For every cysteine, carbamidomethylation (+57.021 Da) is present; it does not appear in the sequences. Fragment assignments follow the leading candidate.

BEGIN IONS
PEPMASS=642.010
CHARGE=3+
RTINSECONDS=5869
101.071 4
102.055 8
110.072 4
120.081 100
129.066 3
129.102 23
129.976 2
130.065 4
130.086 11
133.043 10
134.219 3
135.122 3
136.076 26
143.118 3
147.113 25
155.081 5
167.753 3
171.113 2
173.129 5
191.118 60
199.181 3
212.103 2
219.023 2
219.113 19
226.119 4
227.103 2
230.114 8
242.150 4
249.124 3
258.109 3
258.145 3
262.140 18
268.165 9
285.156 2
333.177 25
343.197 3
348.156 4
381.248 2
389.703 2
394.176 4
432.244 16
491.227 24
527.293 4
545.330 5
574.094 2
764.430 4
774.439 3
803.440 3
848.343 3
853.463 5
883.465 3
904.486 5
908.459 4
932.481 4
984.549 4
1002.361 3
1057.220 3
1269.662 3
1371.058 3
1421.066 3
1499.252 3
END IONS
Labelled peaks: [(147.113, "y1"), (262.140, "y2"), (333.177, "y3"), (432.244, "y4"), (545.330, "y5"), (774.439, "y7"), (853.463, "y14++"), (219.113, "b2"), (348.156, "b3"), (908.459, "b7"), (129.102, "y1-H2O"), (130.086, "y1-NH3"), (191.118, "a2"), (143.118, "VA-CO internal"), (171.113, "VA internal"), (212.103, "TQ-H2O internal"), (230.114, "TQ internal"), (242.150, "QL internal"), (258.109, "EQ internal"), (343.197, "TQL internal"), (527.293, "EQLR internal"), (101.071, "imm(Q)"), (102.055, "imm(E)"), (120.081, "imm(F)"), (136.076, "imm(Y)")]
Match: AFEQLRYLETQLVADK 99%
Share of listed intensity explained: 72%
Cleavages seen: 9 of 15
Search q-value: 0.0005
Protein: Exocyst complex component 3-like protein 4 (Exoc3l4, Q6DIA2)
Species: Mus musculus

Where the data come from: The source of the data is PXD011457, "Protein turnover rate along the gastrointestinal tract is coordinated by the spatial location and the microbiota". Sample source (organism): Mus musculus. Recorded for this sample: fraction: SAX fraction pH 3. The digest was prepared with trypsin. For these spectra the fragmentation method was HCD.